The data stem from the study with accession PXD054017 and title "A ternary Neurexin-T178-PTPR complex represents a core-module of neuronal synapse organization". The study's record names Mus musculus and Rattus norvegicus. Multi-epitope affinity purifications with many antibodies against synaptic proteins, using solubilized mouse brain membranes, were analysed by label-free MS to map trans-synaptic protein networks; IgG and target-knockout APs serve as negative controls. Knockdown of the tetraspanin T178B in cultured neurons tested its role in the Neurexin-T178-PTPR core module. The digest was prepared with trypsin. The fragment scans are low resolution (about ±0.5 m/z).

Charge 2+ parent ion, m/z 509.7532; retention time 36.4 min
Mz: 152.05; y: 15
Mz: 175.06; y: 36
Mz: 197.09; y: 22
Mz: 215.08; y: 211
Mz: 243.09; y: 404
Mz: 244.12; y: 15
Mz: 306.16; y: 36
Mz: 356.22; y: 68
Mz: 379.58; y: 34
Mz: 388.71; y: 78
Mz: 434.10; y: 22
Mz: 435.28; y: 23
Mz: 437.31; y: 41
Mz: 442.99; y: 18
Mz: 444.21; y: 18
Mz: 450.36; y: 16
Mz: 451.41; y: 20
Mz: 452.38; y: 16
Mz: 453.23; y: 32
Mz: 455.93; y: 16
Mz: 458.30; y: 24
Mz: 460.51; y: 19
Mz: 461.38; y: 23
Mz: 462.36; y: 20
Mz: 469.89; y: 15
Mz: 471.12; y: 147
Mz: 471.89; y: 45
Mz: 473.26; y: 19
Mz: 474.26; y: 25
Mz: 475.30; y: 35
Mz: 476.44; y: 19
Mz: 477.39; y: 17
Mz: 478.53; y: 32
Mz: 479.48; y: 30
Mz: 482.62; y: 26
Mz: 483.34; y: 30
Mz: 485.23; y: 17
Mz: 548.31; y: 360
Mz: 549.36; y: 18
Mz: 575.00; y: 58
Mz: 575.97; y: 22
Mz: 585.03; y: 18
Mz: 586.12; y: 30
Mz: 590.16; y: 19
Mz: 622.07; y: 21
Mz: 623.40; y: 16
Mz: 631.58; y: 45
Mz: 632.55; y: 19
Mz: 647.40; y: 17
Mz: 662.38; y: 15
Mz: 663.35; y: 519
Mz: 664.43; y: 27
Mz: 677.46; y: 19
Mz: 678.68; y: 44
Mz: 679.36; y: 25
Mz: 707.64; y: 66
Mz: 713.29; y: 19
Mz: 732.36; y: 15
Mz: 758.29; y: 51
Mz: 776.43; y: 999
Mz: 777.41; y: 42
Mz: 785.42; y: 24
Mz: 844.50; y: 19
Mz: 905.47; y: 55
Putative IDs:
* LELDGGQMR - near certain
Mods: none
Calculated monoisotopic mass: 1017.4913 Da
Precursor neutral mass: 1017.492 Da
Order taken from the database: none
Fragment annotation: [(175.06, "y1"), (215.08, "a2"), (243.09, "b2"), (306.16, "y2"), (356.22, "b3"), (388.71, "y7²⁺"), (434.10, "y3"), (471.12, "b4"), (474.26, "y4-NH3"), (548.31, "y5"), (549.36, "y5 13C"), (663.35, "y6"), (664.43, "y6 13C"), (758.29, "y7-H2O"), (776.43, "y7"), (777.41, "y7 13C"), (905.47, "y8")]